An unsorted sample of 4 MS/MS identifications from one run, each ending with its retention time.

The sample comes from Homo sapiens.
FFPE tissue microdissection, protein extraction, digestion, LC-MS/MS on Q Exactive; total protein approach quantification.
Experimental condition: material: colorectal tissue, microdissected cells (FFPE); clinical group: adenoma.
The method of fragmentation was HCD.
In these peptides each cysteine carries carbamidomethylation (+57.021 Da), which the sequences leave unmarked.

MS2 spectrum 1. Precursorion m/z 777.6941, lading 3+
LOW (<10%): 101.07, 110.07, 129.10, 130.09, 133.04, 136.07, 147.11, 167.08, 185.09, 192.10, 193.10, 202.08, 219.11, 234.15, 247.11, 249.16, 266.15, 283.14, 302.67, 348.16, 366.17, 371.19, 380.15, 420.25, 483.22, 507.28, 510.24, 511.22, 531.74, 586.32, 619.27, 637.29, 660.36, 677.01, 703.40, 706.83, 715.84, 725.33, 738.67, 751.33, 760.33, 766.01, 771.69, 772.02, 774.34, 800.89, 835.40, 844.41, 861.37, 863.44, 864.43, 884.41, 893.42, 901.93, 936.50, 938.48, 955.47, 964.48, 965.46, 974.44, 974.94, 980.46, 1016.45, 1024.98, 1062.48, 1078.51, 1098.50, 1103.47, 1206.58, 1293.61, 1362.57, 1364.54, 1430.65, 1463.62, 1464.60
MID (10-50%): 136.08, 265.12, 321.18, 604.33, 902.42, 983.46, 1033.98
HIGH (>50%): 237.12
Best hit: TYTYDSGIHSGANTCVPSVSSK
Confidence in the match: high, 99%
Ion assignments:
mz,ion
147.11,y1
234.15,y2
321.18,y3
420.25,y4
507.28,y5
604.33,y6
302.67,y6++
703.40,y7
863.44,y8
964.48,y9
1206.58,y12
1293.61,y13
715.84,y14++
800.89,y16++
844.41,y17++
901.93,y18++
983.46,y19++
1033.98,y20++
265.12,b2
366.17,b3
129.10,y1-H2O
130.09,y1-NH3
586.32,y6-H2O
706.83,y14-H2O++
835.40,y17-H2O++
893.42,y18-NH3++
974.44,y19-H2O++
974.94,y19-NH3++
1024.98,y20-H2O++
247.11,b2-H2O
348.16,b3-H2O
511.22,b4-H2O
237.12,a2
771.69,prec-H2O+++
772.02,prec-NH3+++
167.08,int PS-H2O
185.09,int PS
371.19,int PSVS
380.15,int TYD
110.07,imm(H)
133.04,imm(C(cam))
136.08,imm(Y)
902.42,y18++ isotope
Retention time: 90.4 min

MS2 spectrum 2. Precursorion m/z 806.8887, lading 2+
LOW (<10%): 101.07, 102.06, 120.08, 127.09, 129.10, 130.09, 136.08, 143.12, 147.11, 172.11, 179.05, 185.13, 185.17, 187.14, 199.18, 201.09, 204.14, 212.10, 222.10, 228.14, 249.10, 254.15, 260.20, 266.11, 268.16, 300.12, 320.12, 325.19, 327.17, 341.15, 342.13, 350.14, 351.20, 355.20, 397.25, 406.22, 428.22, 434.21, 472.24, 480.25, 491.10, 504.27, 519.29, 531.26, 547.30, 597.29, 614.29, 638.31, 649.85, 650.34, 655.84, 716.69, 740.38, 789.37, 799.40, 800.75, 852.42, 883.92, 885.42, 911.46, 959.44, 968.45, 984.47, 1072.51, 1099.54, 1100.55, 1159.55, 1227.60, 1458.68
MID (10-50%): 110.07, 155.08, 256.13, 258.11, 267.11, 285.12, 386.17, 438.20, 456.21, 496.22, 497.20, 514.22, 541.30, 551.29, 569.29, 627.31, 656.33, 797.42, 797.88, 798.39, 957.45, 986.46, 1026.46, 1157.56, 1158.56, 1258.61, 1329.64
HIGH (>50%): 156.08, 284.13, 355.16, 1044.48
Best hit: PGEATLSCGLLQTEH
Confidence in the match: high, 99%
Ion assignments:
mz,ion
156.08,y1
285.12,y2
386.17,y3
514.22,y4
627.31,y5
740.38,y6
797.42,y7
957.45,y8
1044.48,y9
1157.56,y10
1258.61,y11
1329.64,y12
1458.68,y13
155.08,b2
284.13,b3
355.16,b4
456.21,b5
569.29,b6
656.33,b7
986.46,b10
1099.54,b11
1227.60,b12
267.11,y2-H2O
496.22,y4-H2O
497.20,y4-NH3
1026.46,y9-H2O
266.11,b3-H2O
438.20,b5-H2O
551.29,b6-H2O
638.31,b7-H2O
968.45,b10-H2O
127.09,a2
256.13,a3
327.17,a4
428.22,a5
541.30,a6
797.88,prec-H2O++
201.09,int EA
258.11,int GEA
472.24,int LQTE
101.07,imm(Q)
102.06,imm(E)
110.07,imm(H)
798.39,prec-H2O++ isotope
1100.55,b11 isotope
1158.56,y10 isotope
Retention time: 116.0 min

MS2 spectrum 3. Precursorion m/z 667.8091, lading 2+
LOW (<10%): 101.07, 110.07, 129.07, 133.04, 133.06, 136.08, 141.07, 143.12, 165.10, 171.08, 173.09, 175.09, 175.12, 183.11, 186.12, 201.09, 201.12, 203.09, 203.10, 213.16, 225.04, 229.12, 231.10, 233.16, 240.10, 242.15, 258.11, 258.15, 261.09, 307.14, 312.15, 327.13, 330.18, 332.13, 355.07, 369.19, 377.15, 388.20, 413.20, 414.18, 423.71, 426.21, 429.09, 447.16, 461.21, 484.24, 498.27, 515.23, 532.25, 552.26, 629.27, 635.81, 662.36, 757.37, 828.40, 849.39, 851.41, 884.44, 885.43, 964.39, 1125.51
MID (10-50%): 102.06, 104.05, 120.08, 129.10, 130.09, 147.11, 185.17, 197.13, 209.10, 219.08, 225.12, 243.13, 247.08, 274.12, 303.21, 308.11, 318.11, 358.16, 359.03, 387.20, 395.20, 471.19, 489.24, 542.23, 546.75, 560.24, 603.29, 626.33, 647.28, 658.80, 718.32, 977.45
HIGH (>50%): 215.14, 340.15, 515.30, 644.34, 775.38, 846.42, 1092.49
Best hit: ELDMAMEPDRK
Confidence in the match: high, 99%
Ion assignments:
mz,ion
147.11,y1
303.21,y2
515.30,y4
644.34,y5
775.38,y6
388.20,y6++
846.42,y7
423.71,y7++
977.45,y8
489.24,y8++
1092.49,y9
546.75,y9++
603.29,y10++
243.13,b2
358.16,b3
560.24,b5
129.10,y1-H2O
130.09,y1-NH3
498.27,y4-NH3
626.33,y5-H2O
757.37,y6-H2O
828.40,y7-H2O
225.12,b2-H2O
340.15,b3-H2O
471.19,b4-H2O
542.23,b5-H2O
102.06,a1
215.14,a2
532.25,a5
658.80,prec-H2O++
175.09,int MA-CO
201.12,int LD-CO
203.09,int MA
219.08,int DM-CO
229.12,int LD
247.08,int DM
261.09,int ME
318.11,int DMA
332.13,int AME
369.19,int PDR
104.05,imm(M)
Retention time: 72.5 min

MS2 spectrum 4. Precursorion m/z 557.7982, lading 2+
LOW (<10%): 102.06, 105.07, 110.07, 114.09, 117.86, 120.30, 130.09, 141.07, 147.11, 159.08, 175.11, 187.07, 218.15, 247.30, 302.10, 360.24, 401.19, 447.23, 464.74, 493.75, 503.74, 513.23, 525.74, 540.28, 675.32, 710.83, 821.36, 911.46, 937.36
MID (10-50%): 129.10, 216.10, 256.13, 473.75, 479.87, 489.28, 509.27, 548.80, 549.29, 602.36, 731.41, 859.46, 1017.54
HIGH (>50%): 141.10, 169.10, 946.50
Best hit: PASQEIERGK
Confidence in the match: high, 99%
Ion assignments:
mz,ion
147.11,y1
360.24,y3
489.28,y4
602.36,y5
731.41,y6
859.46,y7
946.50,y8
473.75,y8++
1017.54,y9
509.27,y9++
169.10,b2
256.13,b3
513.23,b5
911.46,b8
129.10,y1-H2O
130.09,y1-NH3
464.74,y8-H2O++
447.23,b8-H2O++
141.10,a2
548.80,prec-H2O++
549.29,prec-NH3++
141.07,int AS-H2O
159.08,int AS
216.10,int SQ
102.06,imm(E)
Retention time: 24.4 min